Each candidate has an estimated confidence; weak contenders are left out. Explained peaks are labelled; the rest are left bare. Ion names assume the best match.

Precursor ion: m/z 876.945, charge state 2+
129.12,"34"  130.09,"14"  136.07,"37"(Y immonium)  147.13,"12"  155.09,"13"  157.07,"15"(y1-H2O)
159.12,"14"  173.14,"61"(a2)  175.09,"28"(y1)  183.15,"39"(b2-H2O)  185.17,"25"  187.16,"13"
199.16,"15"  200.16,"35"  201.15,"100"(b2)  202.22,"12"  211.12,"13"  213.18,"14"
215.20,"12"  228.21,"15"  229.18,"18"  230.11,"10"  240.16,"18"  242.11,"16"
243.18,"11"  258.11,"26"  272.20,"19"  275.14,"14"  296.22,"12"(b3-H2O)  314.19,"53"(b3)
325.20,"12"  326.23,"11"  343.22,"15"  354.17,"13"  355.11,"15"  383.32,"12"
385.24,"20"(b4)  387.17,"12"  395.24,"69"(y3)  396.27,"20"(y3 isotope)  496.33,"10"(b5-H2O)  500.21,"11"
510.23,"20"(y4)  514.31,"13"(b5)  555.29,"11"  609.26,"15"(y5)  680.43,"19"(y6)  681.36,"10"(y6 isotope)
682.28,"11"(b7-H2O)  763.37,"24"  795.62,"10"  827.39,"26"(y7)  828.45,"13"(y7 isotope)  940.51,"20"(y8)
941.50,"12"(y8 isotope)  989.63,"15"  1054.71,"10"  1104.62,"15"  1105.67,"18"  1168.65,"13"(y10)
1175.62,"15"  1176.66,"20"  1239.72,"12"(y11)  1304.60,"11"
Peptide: SLLAEADLIM[Oxidation]AVDGYR
Chance of being right: 0.99
Modifications: oxidation on M10
Formula: C76H125N19O26S
Bonds covered: 12 of 15
From protein: L-lactate 2-monooxygenase (MSMEI_3870, I7FNP4)

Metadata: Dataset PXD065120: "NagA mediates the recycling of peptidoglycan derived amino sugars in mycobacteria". The origin of the sample is Mycolicibacterium smegmatis. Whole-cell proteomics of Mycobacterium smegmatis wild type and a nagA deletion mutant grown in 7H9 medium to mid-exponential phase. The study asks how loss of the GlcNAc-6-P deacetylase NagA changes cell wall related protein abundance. The proteins underwent trypsin digestion. Spectra from Orbitrap Fusion. Fragment m/z values are accurate only to about 0.5.